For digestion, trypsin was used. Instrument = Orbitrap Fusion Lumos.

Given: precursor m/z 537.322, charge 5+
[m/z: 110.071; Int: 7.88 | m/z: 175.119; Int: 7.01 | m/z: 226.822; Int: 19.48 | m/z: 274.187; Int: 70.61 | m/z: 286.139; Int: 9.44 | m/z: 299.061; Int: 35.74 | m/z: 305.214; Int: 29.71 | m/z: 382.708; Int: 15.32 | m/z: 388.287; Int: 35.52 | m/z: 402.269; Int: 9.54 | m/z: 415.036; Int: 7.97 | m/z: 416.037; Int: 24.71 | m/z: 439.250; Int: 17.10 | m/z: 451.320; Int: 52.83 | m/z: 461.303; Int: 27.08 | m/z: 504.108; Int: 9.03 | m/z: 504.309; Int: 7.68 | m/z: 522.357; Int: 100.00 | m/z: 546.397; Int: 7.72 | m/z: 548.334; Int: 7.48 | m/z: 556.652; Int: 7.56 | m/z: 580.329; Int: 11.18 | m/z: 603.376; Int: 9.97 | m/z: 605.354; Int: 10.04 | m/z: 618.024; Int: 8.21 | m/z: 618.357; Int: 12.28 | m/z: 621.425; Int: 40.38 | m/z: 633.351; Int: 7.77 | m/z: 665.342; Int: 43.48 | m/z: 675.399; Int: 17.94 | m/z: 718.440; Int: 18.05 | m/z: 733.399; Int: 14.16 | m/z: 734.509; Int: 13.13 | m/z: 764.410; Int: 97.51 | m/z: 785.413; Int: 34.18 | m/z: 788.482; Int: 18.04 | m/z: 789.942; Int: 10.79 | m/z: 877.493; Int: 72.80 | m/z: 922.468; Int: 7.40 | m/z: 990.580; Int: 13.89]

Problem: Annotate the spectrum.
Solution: 274.187: y2; 785.413: y7; 305.214: cleaved tag; 718.440: b4; 618.357: y14^3 iso1; 580.329: y13^3; 618.024: y14^3; 110.071: imm H; 546.397: b2; 556.652: y12^3; 922.468: y8; 175.119: y1

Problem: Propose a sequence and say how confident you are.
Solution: LK[TMTpro]DGLLAIAEK[TMTpro]HPEIGDVR
P(correct): 0.99
Competing matches: -